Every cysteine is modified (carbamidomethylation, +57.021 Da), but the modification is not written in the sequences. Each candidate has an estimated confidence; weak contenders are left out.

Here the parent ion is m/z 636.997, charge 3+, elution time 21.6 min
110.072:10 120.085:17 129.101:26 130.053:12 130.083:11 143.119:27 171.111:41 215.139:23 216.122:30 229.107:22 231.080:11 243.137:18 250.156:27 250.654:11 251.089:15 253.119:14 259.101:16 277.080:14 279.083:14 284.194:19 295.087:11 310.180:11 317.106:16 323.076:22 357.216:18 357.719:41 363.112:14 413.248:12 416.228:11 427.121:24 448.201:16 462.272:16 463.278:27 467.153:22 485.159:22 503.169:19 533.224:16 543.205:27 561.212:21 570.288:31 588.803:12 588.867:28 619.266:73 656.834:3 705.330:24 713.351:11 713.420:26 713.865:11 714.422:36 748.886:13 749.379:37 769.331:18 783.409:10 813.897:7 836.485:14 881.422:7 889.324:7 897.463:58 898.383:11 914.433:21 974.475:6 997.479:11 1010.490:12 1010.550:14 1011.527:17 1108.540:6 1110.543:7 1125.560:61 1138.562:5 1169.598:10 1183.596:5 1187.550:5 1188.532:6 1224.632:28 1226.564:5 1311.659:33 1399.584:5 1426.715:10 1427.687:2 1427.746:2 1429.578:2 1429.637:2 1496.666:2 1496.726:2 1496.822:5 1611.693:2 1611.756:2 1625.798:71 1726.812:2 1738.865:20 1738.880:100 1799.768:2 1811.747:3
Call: AVLEANSVDINGRPYYK
Est. probability: 99%
Mods: none
Molecular formula: C85H133N23O27
Monoisotopic mass: 1907.9741 Da
Explained intensity: 34%
Backbone bonds with an ion: 13 of 16
Precursor neutral mass: 1907.969 Da
Cleavage: one end was not made by the enzyme
Stretches of unproven order: A1-V2, P14-Y15, Y16-K17
Fragment assignments:
129.101  y1-H2O
143.119  a2
171.111  b2
284.194  b3
310.180  y2
570.288  y4
713.351  y12^2
748.886  y13^2
783.409  y6
881.422  b9-H2O
897.463  y7
1010.550  y8
1108.540  y9-NH3
1125.560  y9
1183.596  b12
1224.632  y10
1311.659  y11
1496.726  y13
1625.798  y14
1738.880  y15

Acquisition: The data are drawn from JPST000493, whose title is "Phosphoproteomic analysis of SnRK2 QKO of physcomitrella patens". Experimental condition: organism: Physcomitrella patens. The enzyme used for digestion was trypsin. Data were collected on TripleTOF 5600.